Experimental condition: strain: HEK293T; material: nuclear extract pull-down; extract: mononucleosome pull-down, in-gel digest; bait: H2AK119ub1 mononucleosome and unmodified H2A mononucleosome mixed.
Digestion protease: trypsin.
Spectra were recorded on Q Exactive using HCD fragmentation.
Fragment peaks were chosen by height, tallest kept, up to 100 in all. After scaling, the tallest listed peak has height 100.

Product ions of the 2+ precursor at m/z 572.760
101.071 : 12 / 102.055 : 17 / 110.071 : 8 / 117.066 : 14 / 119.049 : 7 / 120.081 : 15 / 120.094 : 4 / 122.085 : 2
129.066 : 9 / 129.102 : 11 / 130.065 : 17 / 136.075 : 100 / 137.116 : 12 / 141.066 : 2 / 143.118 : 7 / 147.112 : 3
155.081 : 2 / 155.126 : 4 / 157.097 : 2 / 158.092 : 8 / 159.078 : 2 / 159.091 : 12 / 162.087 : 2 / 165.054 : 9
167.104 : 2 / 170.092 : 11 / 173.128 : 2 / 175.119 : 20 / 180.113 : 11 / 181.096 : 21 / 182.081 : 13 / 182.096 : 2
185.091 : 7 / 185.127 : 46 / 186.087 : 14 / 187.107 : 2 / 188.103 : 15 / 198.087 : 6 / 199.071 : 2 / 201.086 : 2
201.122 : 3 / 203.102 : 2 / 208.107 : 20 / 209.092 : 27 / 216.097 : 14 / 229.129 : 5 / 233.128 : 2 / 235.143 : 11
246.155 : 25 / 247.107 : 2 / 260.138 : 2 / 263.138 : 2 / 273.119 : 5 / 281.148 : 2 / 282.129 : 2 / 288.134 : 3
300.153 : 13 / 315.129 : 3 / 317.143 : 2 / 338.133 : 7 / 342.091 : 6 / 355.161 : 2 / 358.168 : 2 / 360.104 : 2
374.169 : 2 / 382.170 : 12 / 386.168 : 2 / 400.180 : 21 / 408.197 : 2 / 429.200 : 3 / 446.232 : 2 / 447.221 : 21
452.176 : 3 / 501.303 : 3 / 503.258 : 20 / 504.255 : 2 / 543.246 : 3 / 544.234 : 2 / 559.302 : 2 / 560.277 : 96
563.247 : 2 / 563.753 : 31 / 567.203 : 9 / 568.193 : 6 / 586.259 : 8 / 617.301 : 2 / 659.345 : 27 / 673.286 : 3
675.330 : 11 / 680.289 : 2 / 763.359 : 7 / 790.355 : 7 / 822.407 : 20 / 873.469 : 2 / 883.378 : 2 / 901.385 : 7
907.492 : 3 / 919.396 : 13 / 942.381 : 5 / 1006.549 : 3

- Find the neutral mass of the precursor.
  The m/z less the proton mass (1.00728), all multiplied by 2, is 1143.505 Da.

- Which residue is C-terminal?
  The residue is arginine (R).

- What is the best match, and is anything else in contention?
  QPEDDLFDR[Label:13C(6)15N(4)]
Probability: 99%

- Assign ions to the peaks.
  101.071: a1 | 102.055: immonium E | 120.081: immonium F | 185.127: y1 | 208.107: b2-H2O | 209.092: b2-NH3 | 300.153: y2 | 338.133: b3-NH3 | 342.091: int(EDD-H2O) | 355.161: b3 | 360.104: int(EDD) | 447.221: y3 | 452.176: b4-H2O | 563.753: prec-H2O^2 | 567.203: b5-H2O | 568.193: b5-NH3 | 675.330: y5 | 680.289: b6-H2O | 790.355: y6 | 901.385: y7-H2O | 919.396: y7 | 942.381: b8-H2O

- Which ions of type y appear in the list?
  y1, y2, y3, y5, y6 and y7.

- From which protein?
  DNA topoisomerase 1 (TOP1, P11387), residues 559 to 567.

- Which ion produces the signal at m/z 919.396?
  The peak at m/z 919.396 comes from y7, that is, the last 7 residues (EDDLFDR), charge 1+.